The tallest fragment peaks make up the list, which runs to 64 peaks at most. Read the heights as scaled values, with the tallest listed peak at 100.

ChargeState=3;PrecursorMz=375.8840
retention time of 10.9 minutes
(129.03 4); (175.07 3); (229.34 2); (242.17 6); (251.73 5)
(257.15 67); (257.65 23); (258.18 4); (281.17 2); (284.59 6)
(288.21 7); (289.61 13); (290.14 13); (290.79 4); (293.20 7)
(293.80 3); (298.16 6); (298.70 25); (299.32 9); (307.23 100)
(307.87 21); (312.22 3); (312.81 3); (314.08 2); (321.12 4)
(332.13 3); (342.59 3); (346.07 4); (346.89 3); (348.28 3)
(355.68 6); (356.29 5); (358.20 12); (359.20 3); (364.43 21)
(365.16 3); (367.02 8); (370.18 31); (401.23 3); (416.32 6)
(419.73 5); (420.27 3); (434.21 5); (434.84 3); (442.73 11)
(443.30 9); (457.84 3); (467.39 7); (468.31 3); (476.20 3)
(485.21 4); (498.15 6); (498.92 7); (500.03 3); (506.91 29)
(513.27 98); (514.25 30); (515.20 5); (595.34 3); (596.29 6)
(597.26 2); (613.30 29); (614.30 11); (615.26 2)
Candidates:
1. QIRDQQPLK [probable]
Mods: none; Calculated mass: 1124.6302 Da; Intensity explained: 47%; Organism: Homo sapiens; Neutral mass: 1124.630 Da; Stretches of unproven order: Q1-I2, R3-D4, Q6-K9
Peak labels:
485.21 → y4
613.30 → y5
307.23 → y5++
442.73 → y7++
513.27 → b4
257.15 → b4++
514.25 → b4 M+1
614.30 → y5 M+1

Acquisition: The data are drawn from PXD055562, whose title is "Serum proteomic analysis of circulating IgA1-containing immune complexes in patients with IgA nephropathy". This sample is of Homo sapiens origin. Experimental condition: material: blood serum; extract: monomeric IgA1 fraction. The proteins were cleaved with trypsin. Instrument used: LTQ Orbitrap Velos. Fragment m/z values are accurate only to about 0.5.